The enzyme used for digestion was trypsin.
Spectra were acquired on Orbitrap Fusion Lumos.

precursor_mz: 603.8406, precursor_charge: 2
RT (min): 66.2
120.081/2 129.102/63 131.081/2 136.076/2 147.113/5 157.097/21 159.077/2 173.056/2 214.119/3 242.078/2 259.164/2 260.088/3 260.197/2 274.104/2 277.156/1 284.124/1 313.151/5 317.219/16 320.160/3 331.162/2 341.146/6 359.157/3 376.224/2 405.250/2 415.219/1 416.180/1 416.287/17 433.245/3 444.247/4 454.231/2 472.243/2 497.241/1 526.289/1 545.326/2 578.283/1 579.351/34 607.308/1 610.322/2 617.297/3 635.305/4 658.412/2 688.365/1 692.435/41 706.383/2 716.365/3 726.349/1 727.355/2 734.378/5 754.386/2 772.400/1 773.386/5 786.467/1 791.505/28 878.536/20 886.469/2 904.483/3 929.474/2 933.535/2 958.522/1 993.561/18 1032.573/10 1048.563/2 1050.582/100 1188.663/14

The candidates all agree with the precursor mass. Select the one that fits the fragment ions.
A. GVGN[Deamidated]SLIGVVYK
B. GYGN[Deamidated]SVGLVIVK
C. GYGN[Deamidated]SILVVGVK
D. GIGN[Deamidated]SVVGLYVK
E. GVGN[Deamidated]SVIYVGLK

Choice E (GVGN[Deamidated]SVIYVGLK).

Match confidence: 99%
Interpreted peaks: y1 at 147.113 | y2 at 260.197 | y3 at 317.219 | y4 at 416.287 | y5 at 579.351 | y6 at 692.435 | y7 at 791.505 | y8 at 878.536 | y9 at 993.561 | y10 at 1050.582 | b2 at 157.097 | b3 at 214.119 | b5 at 416.180 | y10-H2O at 1032.573 | b6-H2O at 497.241 | b7-H2O at 610.322 | b8-H2O at 773.386 | b10-H2O at 929.474 | a2 at 129.102 | internal GN[Deamidated] at 173.056 | internal GN[Deamidated]S-H2O at 242.078 | internal GN[Deamidated]S at 260.088 | internal IY at 277.156 | internal YVG at 320.160 | internal VGN[Deamidated]S at 359.157 | internal VIY at 376.224 | internal N[Deamidated]SVI at 415.219 | internal IYVG at 433.245 | imm(Y) at 136.076